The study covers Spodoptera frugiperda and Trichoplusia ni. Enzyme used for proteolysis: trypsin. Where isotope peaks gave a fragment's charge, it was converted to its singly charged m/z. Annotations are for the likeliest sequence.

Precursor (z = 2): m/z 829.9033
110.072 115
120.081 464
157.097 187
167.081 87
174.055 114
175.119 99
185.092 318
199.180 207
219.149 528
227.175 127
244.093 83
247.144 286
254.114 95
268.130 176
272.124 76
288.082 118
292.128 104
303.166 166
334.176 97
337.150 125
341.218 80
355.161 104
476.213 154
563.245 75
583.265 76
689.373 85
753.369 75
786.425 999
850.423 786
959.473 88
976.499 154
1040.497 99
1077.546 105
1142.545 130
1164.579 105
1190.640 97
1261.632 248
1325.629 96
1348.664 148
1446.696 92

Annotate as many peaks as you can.
y1 +R at 175.12, y4 +NFM(+15.99) at 583.27, y6 +GI at 753.37, y7 +P at 850.42, y8 +W(+3.99) at 1040.50, y11 +PST at 1325.63, b2 +FV at 247.14, b3 +S at 334.18, y6-CH4SO at 689.37, y7-CH4SO at 786.43, y8-CH4SO at 976.50, y9-CH4SO at 1077.55, y10-CH4SO at 1164.58, y11-CH4SO at 1261.63, y12-CH4SO at 1348.66, a2 at 219.15, int(SPS-H2O) at 254.11, int(SPS) at 272.12, int(PSTW(+3.99)) at 476.21, F immonium at 120.08

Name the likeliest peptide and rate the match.
#1 FVSPSTW(+3.99)PGINFM(+15.99)R | high, 90%

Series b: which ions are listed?
b2 and b3.